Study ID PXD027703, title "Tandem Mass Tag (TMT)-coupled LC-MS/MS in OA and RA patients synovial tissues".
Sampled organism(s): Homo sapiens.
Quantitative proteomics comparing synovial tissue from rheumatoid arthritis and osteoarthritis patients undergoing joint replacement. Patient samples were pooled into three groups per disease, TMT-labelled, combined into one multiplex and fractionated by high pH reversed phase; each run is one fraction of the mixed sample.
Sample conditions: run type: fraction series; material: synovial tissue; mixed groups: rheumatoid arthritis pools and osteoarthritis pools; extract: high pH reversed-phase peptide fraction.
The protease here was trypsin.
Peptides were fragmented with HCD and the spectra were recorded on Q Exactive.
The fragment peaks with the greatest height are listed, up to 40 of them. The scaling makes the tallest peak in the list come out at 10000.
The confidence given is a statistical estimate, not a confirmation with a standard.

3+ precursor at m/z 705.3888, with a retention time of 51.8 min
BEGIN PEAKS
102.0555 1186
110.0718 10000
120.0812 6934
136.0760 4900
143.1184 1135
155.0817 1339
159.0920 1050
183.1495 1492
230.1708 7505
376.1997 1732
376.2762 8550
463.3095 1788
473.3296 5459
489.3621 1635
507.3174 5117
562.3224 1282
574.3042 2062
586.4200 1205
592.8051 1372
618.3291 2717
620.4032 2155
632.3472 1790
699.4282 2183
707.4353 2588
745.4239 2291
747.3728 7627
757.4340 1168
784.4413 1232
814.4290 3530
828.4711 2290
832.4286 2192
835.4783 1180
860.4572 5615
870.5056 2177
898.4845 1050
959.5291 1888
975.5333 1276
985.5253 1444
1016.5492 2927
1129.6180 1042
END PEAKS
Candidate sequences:
1. (+229.16)-SSVDELVGIDYSLMK(+229.16) - almost certain, 99%
PTMs: a TMT 6/10/11-plex tag on the N-terminus and a TMT 6/10/11-plex tag on K15
Molecular formula: C88[13C]8H158N18[15N]2O30S
Calculated monoisotopic mass: 2113.1383 Da
Precursor mass error: +3.0 ppm
Intensity explained: 49%
Bond coverage: 11 of 14
Residues the ladder does not order: S1-D4
Peak assignments:
ion	m/z
imm E	102.0555
imm Y	136.0760
intact tag	230.1708
y1	376.2762
y2	507.3174
b4	618.3291
y3	620.4032
y4	707.4353
b5	747.3728
b6	860.4572
y5	870.5056
b7	959.5291
y6	985.5253
b8	1016.5492